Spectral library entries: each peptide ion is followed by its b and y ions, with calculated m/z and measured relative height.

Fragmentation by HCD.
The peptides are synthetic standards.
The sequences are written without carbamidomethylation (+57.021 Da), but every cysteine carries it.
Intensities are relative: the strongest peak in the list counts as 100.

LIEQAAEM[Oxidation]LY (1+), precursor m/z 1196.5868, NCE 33
• 182.081(2) "y1"
• 227.175(95) "b2"
• 295.165(31) "y2"
• 356.218(60) "b3"
• 484.277(55) "b4"
• 555.314(100) "b5"
• 571.243(12) "y4"
• 626.351(55) "b6"
• 713.317(4) "y6"
• 755.393(62) "b7"
• 841.376(4) "y7"
• 902.429(26) "b8"
• 1015.513(3) "b9"

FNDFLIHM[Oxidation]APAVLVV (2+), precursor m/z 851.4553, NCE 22
• 118.086(1) "y1"
• 217.155(12) "y2"
• 262.119(1) "b2"
• 330.239(7) "y3"
• 377.146(1) "b3"
• 429.307(1) "y4"
• 524.214(2) "b4"
• 553.260(1) "b9 2+"
• 597.397(6) "y6"
• 601.787(1) "b10 2+"
• 637.298(16) "b5"
• 637.305(16) "b11 2+"
• 686.840(79) "b12 2+"
• 743.382(100) "b13 2+"
• 750.382(2) "b6"
• 792.916(42) "b14 2+"
• 952.528(2) "y9"
• 1034.476(1) "b8"
• 1065.613(1) "y10"
• 1105.514(10) "b9"
• 1178.697(1) "y11"
• 1202.566(1) "b10"
• 1273.603(3) "b11"
• 1372.672(13) "b12"
• 1485.756(7) "b13"

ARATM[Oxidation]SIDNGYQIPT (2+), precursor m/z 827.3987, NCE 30
• 217.118(100) "y2"
• 228.146(1) "b2"
• 330.202(5) "y3"
• 488.729(1) "b9 2+"
• 517.240(14) "b10 2+"
• 547.266(3) "b5"
• 598.772(5) "b11 2+"
• 634.298(2) "b6"
• 662.801(6) "b12 2+"
• 719.343(5) "b13 2+"
• 747.382(8) "b7"
• 862.409(8) "b8"
• 976.452(4) "b9"
• 1033.473(13) "b10"
• 1196.536(13) "b11"
• 1324.595(17) "b12"
• 1437.679(26) "b13"

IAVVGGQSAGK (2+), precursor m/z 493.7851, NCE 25
• 147.113(4) "y1"
• 185.128(67) "b2"
• 204.134(3) "y2"
• 275.171(1) "y3"
• 284.197(53) "b3"
• 352.190(5) "y8 2+"
• 362.203(3) "y4"
• 383.265(12) "b4"
• 401.725(23) "y9 2+"
• 437.243(3) "y10 2+"
• 440.287(2) "b5"
• 490.262(2) "y5"
• 547.283(13) "y6"
• 604.305(100) "y7"
• 703.373(75) "y8"
• 802.442(48) "y9"
• 873.479(17) "y10"

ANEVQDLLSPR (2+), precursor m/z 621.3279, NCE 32
• 175.119(5) "y1"
• 186.087(46) "b2"
• 272.172(24) "y2"
• 315.130(60) "b3"
• 359.204(50) "y3"
• 414.198(10) "b4"
• 414.732(2) "y7 2+"
• 464.267(1) "y8 2+"
• 472.288(25) "y4"
• 542.257(2) "b5"
• 585.372(27) "y5"
• 657.284(2) "b6"
• 700.399(42) "y6"
• 770.368(2) "b7"
• 828.457(100) "y7"
• 883.452(1) "b8"
• 927.526(43) "y8"
• 1056.568(22) "y9"

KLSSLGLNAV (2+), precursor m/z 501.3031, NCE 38
• 118.086(80) "y1"
• 189.123(55) "y2"
• 242.186(16) "b2"
• 265.171(2) "b5 2+"
• 293.682(3) "b6 2+"
• 303.166(4) "y3"
• 329.218(16) "b3"
• 350.224(1) "b7 2+"
• 416.250(11) "y4"
• 442.764(4) "b9 2+"
• 473.272(3) "y5"
• 529.334(21) "b5"
• 586.356(100) "y6"
• 699.440(59) "b7"
• 760.420(1) "y8"
• 813.483(44) "b8"
• 884.520(8) "b9"

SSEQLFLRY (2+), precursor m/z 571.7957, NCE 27
• 175.071(17) "b2"
• 182.081(8) "y1"
• 299.671(1) "y4 2+"
• 304.114(7) "b3"
• 338.182(34) "y2"
• 356.213(1) "y5 2+"
• 420.242(4) "y6 2+"
• 432.173(20) "b4"
• 451.266(36) "y3"
• 481.259(6) "b8 2+"
• 484.764(4) "y7 2+"
• 545.257(14) "b5"
• 598.335(100) "y4"
• 692.325(4) "b6"
• 711.419(74) "y5"
• 805.409(2) "b7"
• 839.477(54) "y6"
• 961.510(6) "b8"
• 968.520(25) "y7"
• 1055.552(3) "y8"

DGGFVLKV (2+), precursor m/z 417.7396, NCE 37
• 118.086(15) "y1"
• 173.056(65) "b2"
• 230.077(44) "b3"
• 246.181(100) "y2"
• 359.265(35) "y3"
• 360.226(1) "y7 2+"
• 377.146(20) "b4"
• 458.334(19) "y4"
• 476.214(3) "b5"
• 605.402(2) "y5"
• 662.424(2) "y6"
• 719.445(7) "y7"

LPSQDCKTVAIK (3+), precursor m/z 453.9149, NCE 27
• 147.113(9) "y1"
• 211.144(3) "b2"
• 260.197(3) "y2"
• 331.234(3) "y3"
• 410.241(26) "y7 2+"
• 430.302(1) "y4"
• 467.755(2) "y8 2+"
• 531.350(4) "y5"
• 531.784(4) "y9 2+"
• 541.262(6) "b5"
• 550.774(3) "b10 2+"
• 575.300(37) "y10 2+"
• 623.827(100) "y11 2+"
• 819.476(2) "y7"
• 829.387(1) "b7"
• 934.503(3) "y8"
• 1062.561(1) "y9"
• 1100.541(3) "b10"
• 1149.593(1) "y10"

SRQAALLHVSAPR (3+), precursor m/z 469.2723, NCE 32
• 175.119(59) "y1"
• 244.140(3) "b2"
• 257.640(3) "b5 2+"
• 272.172(11) "y2"
• 333.688(38) "y6 2+"
• 343.209(11) "y3"
• 370.724(3) "b7 2+"
• 390.230(3) "y7 2+"
• 430.241(92) "y4"
• 439.254(26) "b8 2+"
• 443.236(4) "b4"
• 488.788(4) "b9 2+"
• 514.273(23) "b5"
• 529.309(100) "y5"
• 532.304(8) "b10 2+"
• 616.349(5) "b12 2+"
• 627.357(59) "b6"
• 666.368(37) "y6"
• 740.441(95) "b7"
• 779.452(5) "y7"
• 877.500(4) "b8"

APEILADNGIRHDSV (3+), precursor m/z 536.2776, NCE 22
• 118.086(2) "y1"
• 169.097(27) "b2"
• 205.118(5) "y2"
• 298.140(22) "b3"
• 320.145(1) "y3"
• 392.209(1) "y7 2+"
• 411.224(13) "b4"
• 449.230(25) "y8 2+"
• 457.204(1) "y4"
• 506.744(11) "y9 2+"
• 524.308(7) "b5"
• 542.263(45) "y10 2+"
• 595.345(2) "b6"
• 598.805(68) "y11 2+"
• 613.305(4) "y5"
• 644.344(3) "b12 2+"
• 655.347(47) "y12 2+"
• 701.857(7) "b13 2+"
• 710.372(7) "b7"
• 719.868(100) "y13 2+"
• 745.373(5) "b14 2+"
• 768.394(17) "y14 2+"
• 783.411(1) "y7"
• 897.454(1) "y8"

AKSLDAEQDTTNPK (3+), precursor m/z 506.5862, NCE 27
• 147.113(8) "y1"
• 200.139(22) "b2"
• 244.166(36) "y2"
• 258.145(4) "b5 2+"
• 280.656(8) "y5 2+"
• 287.171(3) "b3"
• 293.663(6) "b6 2+"
• 358.185(13) "b7 2+"
• 358.208(11) "y3"
• 400.255(12) "b4"
• 402.198(19) "y7 2+"
• 422.214(6) "b8 2+"
• 459.256(32) "y4"
• 479.727(6) "b9 2+"
• 502.238(6) "y9 2+"
• 515.282(32) "b5"
• 560.304(48) "y5"
• 586.320(41) "b6"
• 675.331(100) "y6"
• 715.362(38) "b7"
• 803.389(35) "y7"
• 932.432(4) "y8"

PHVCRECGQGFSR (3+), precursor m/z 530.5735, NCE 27
• 175.119(1) "y1"
• 235.119(26) "b2"
• 262.151(1) "y2"
• 325.663(1) "b5 2+"
• 334.187(2) "b3"
• 390.185(1) "b6 2+"
• 466.241(2) "y4"
• 470.200(1) "b7 2+"
• 494.218(1) "b4"
• 548.751(2) "y9 2+"
• 562.740(2) "b9 2+"
• 591.251(2) "b10 2+"
• 594.299(1) "y5"
• 628.767(28) "y10 2+"
• 651.321(2) "y6"
• 664.785(1) "b11 2+"
• 678.301(100) "y11 2+"
• 708.301(1) "b12 2+"
• 746.830(29) "y12 2+"
• 811.352(1) "y7"